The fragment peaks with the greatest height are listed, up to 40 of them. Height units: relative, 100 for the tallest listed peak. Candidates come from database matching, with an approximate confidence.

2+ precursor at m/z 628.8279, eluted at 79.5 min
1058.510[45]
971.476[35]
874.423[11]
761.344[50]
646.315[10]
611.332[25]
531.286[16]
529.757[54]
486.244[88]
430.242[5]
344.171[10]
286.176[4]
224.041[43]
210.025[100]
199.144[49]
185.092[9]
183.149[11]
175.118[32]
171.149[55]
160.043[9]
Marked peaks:
mz,ion
175.118,y1
430.242,y4
531.286,y5
646.315,y6
761.344,y7
874.423,y8
971.476,y9
486.244,y9^2
1058.510,y10
529.757,y10^2
199.144,b2
286.176,b3
611.332,b6
171.149,a2
185.092,internal-SP
Shortlist:
#1 VVSPIDDTPASR (confident, 99%)
Mods: none | Formula: C53H89N15O20 | Calculated mass: 1255.6408 Da | Error: +0.3 ppm | Backbone bonds with an ion: 8 of 11 | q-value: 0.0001

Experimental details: Sample from Pseudomonas putida KT2440. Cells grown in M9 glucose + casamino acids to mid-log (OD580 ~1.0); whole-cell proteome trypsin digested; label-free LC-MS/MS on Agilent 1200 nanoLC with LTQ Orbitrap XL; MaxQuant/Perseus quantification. Sample conditions: strain: PaW85 (KT2440 isogenic); material: whole cells; genotype: truA deletion; medium: M9 glucose + casamino acids; time: mid-log phase. The protein sample was treated with trypsin for digestion. Measured on LTQ Orbitrap XL.